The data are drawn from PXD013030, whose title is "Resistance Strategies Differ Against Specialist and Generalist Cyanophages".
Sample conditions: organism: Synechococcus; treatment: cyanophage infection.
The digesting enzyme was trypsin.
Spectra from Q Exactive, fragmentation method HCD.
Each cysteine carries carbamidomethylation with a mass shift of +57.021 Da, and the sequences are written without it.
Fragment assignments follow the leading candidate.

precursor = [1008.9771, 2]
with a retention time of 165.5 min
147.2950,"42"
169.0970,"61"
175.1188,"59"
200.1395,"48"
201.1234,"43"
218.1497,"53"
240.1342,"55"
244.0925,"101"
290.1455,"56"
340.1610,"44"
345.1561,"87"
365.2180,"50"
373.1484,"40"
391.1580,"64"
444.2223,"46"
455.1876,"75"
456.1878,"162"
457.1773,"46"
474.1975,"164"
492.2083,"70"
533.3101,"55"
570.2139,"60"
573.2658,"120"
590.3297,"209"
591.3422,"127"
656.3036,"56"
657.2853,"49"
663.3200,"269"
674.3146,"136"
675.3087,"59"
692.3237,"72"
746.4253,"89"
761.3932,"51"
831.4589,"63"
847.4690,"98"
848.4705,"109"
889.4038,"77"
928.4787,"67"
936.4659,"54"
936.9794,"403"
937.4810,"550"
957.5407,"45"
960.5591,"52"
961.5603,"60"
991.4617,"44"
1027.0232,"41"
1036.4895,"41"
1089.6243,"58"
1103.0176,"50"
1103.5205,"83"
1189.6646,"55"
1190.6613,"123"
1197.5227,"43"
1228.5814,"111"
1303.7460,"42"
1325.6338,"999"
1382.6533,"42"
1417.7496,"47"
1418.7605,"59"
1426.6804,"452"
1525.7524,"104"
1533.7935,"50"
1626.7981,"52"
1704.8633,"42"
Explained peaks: 175.1188 [y1+]; 290.1455 [y2+]; 889.4038 [y8+]; 1228.5814 [y11+]; 1325.6338 [y12+]; 663.3200 [y12++]; 1426.6804 [y13+]; 1525.7524 [y14+]; 1626.7981 [y15+]; 244.0925 [b2+]; 391.1580 [b3+]; 492.2083 [b4+]; 692.3237 [b6+]; 373.1484 [b3-H2O+]; 474.1975 [b4-H2O+]; 573.2658 [b5-H2O+]; 674.3146 [b6-H2O+]; 201.1234 [TV internal]
Best match: ENFTVTPPEIALNEGDDR, probability 99%
Molecular formula: C86H133N23O33 | Monoisotopic mass: 2015.9436 Da | Error: -2.0 ppm | Precursor neutral mass: 2015.940 Da | Stretches of unproven order: E1-N2, P8-I10, A11-D16